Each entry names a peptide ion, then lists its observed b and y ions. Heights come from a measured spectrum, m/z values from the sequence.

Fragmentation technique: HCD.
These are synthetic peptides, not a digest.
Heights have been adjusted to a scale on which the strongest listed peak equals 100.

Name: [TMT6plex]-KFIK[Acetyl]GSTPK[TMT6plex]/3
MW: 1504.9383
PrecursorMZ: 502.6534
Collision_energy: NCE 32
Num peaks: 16
237.168 20 y(2)²⁺
287.692 3 y(3)²⁺
376.276 15 y(1)
394.765 6 b(4)²⁺
423.276 8 b(5)²⁺
444.771 3 y(6)²⁺
466.792 2 b(6)²⁺
473.328 100 y(2)
505.334 31 b(2)
574.376 8 y(3)
618.418 28 b(3)
661.408 7 y(4)
718.430 29 y(5)
788.523 8 b(4)
845.545 6 b(5)
888.535 3 y(6)

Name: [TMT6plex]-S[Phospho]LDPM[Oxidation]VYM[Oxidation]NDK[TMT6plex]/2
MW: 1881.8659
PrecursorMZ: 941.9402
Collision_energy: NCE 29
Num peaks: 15
376.276 66 y(1)
397.169 19 b(1)
491.303 6 y(2)
510.253 2 b(2)
605.346 10 y(3)
625.280 100 b(3)
629.804 5 y(8)²⁺
722.332 1 b(4)
752.381 6 y(4)
915.444 9 y(5)
968.436 4 b(6)
1014.513 5 y(6)
1258.601 23 y(8)
1486.712 2 y(10)
1507.605 2 b(10)

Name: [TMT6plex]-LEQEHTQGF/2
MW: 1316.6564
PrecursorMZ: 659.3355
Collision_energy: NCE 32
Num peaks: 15
166.086 11 y(1)
223.108 4 y(2)
343.254 8 b(1)
351.166 6 y(3)
433.732 59 b(5)²⁺
452.214 4 y(4)
472.297 15 b(2)
484.256 50 b(6)²⁺
548.285 31 b(7)²⁺
576.796 37 b(8)²⁺
589.273 6 y(5)
600.355 25 b(3)
729.398 100 b(4)
866.457 45 b(5)
967.505 14 b(6)

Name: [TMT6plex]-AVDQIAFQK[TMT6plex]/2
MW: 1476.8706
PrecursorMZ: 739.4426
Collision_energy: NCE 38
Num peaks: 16
301.207 50 b(1)
376.276 41 y(1)
400.276 24 b(2)
504.334 32 y(2)
515.303 100 b(3)
643.361 58 b(4)
651.403 33 y(3)
722.440 45 y(4)
756.445 41 b(5)
827.482 36 b(6)
835.524 13 y(5)
963.582 21 y(6)
974.551 12 b(7)
1078.609 11 y(7)
1102.609 8 b(8)
1177.678 10 y(8)

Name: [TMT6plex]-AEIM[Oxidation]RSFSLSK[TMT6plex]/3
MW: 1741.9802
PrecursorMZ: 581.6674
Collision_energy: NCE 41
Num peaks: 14
301.207 28 b(1)
376.276 37 y(1)
423.739 3 b(5)²⁺
430.250 80 b(2)
463.308 100 y(2)
527.316 13 y(7)²⁺
543.334 53 b(3)
576.392 43 y(3)
663.424 65 y(4)
690.369 12 b(4)
810.492 34 y(5)
897.524 34 y(6)
1167.603 5 b(8)
1367.719 33 b(10)

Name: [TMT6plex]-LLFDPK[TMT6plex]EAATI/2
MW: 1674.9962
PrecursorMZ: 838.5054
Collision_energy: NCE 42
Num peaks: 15
233.150 2 y(2)
343.254 100 b(1)
456.338 52 b(2)
586.876 5 b(6)²⁺
603.407 16 b(3)
651.397 15 b(7)²⁺
686.916 9 b(8)²⁺
718.434 85 b(4)
722.434 5 b(9)²⁺
772.958 1 b(10)²⁺
861.524 4 y(6)
958.577 40 y(7)
1073.604 3 y(8)
1220.672 2 y(9)
1333.756 1 y(10)

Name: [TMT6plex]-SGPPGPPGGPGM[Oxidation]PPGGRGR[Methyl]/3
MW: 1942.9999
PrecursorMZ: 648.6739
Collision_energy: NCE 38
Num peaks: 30
189.135 3 y(1)
230.143 1 y(4)²⁺
246.156 2 y(2)
258.654 1 y(5)²⁺
307.180 6 y(6)²⁺
317.202 15 b(1)
355.706 43 y(7)²⁺
374.224 30 b(2)
429.224 2 y(8)²⁺
471.276 11 b(3)
506.261 5 y(10)²⁺
516.300 3 y(5)
534.772 1 y(11)²⁺
568.329 1 b(4)
611.809 2 y(13)²⁺
613.353 11 y(6)
625.351 100 b(5)
660.336 4 y(14)²⁺
688.846 1 y(15)²⁺
710.406 24 y(7)
722.403 4 b(6)
737.373 3 y(16)²⁺
785.899 3 y(17)²⁺
814.410 2 y(18)²⁺
876.478 8 b(8)
878.444 1 b(18)²⁺
933.499 18 b(9)
1087.573 5 b(11)
1222.611 1 y(13)
1234.609 2 b(12)

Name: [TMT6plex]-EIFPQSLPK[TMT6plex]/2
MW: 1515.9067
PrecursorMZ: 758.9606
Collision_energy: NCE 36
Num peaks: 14
359.213 18 b(1)
376.276 11 y(1)
449.782 1 y(6)²⁺
472.297 23 b(2)
473.328 100 y(2)
586.413 9 y(3)
619.365 29 b(3)
673.445 6 y(4)
801.503 1 y(5)
844.477 4 b(5)
898.556 27 y(6)
1044.593 11 b(7)
1045.624 9 y(7)
1158.708 1 y(8)

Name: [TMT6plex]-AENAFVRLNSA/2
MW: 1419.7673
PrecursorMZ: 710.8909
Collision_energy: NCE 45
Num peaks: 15
177.087 9 y(2)
291.130 1 y(3)
301.207 35 b(1)
430.250 31 b(2)
509.288 8 b(7)²⁺
544.293 66 b(3)
560.315 9 y(5)
615.330 100 b(4)
659.383 5 y(6)
762.398 58 b(5)
806.452 8 y(7)
861.467 13 b(6)
877.489 6 y(8)
991.532 11 y(9)
1120.575 5 y(10)

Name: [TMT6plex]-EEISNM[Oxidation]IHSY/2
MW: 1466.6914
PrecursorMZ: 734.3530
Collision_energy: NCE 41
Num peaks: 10
182.081 3 y(1)
269.113 3 y(2)
359.213 11 b(1)
406.172 13 y(3)
488.255 48 b(2)
601.339 33 b(3)
688.371 34 b(4)
802.414 100 b(5)
949.450 21 b(6)
1062.534 4 b(7)

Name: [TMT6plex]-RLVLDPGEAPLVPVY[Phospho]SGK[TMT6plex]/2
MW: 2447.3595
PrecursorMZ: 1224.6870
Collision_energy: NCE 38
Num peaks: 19
376.276 10 y(1)
386.271 6 b(1)
433.297 6 y(2)
499.355 2 b(2)
520.329 8 y(3)
598.424 3 b(3)
695.916 2 b(11)²⁺
711.508 4 b(4)
763.359 5 y(4)
826.535 100 b(5)
959.480 37 y(6)
1058.548 5 y(7)
1109.652 5 b(8)
1180.689 4 b(9)
1268.685 5 y(9)
1339.722 2 y(10)
1390.826 1 b(11)
1489.894 4 b(12)
1622.839 7 y(13)

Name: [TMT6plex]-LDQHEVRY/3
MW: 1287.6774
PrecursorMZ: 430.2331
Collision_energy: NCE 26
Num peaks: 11
182.081 10 y(1)
338.182 5 y(2)
352.180 23 y(5)²⁺
362.203 16 b(4)²⁺
416.209 14 y(6)²⁺
426.724 10 b(5)²⁺
437.251 31 y(3)
458.281 100 b(2)
566.293 62 y(4)
586.340 53 b(3)
703.352 11 y(5)

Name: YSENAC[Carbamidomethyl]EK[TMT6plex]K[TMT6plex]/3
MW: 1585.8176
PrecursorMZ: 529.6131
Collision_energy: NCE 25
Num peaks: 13
251.103 26 b(2)
367.270 23 y(2)²⁺
376.276 17 y(1)
380.145 5 b(3)
431.792 37 y(3)²⁺
494.188 5 b(4)
511.807 100 y(4)²⁺
547.326 56 y(5)²⁺
565.225 9 b(5)
604.347 86 y(6)²⁺
606.282 2 b(8)²⁺
668.868 87 y(7)²⁺
712.384 68 y(8)²⁺